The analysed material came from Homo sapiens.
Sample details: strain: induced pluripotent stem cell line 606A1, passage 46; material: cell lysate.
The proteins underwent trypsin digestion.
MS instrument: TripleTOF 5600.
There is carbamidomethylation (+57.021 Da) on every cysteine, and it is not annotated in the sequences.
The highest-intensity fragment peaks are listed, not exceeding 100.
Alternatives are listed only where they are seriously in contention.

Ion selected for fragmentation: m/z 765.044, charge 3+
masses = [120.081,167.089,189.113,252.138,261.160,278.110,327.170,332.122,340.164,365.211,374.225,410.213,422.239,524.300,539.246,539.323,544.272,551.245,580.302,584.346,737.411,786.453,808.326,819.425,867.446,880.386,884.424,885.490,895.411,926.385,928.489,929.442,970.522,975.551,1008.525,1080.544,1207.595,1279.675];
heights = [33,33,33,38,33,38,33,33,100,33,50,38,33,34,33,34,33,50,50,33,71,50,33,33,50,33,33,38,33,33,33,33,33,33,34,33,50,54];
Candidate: GSGPAPGPVVLLNSLNVDAVCEK - weak, 60%
Identified fragments:
819.425  b10
885.490  y16^2